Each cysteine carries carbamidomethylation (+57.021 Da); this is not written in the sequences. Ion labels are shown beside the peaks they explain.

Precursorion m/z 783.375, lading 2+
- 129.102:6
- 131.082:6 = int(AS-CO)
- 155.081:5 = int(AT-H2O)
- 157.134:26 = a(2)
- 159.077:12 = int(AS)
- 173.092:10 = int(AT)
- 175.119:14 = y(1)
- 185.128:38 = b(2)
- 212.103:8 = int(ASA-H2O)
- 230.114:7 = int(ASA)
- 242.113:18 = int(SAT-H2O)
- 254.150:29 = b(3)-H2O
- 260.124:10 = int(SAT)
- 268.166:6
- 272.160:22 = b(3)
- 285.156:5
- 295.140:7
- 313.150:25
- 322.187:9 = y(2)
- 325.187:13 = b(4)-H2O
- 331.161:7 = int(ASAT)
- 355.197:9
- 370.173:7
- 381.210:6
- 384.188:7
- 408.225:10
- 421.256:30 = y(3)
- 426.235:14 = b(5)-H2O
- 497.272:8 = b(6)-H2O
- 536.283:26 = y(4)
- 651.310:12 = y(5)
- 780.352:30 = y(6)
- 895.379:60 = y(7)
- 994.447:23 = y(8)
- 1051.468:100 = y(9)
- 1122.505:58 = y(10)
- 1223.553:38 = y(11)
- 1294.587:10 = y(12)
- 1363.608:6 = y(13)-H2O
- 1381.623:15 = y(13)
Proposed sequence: LASATAGVDEDDVFR
Assignment confidence: 0.99
Chemical formula: C66H104N18O26
Matched intensity: 88%
Source protein: Uncharacterized protein (BJF96_g4304, A0A2J8DH94)
Location: 144-158
Precursor neutral mass: 1564.735 Da

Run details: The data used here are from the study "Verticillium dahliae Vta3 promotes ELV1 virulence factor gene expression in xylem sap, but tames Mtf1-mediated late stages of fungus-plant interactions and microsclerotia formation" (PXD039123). The sample was prepared from Verticillium dahliae JR2. Sample details: strain: JR2; material: mycelium; medium: potato dextrose medium; time: 5 days growth; extract: GFP-Trap pull-down eluate. The digest was prepared with trypsin. The instrument in this experiment was Q Exactive HF. The software merged each recognised isotope cluster into one peak at charge 1.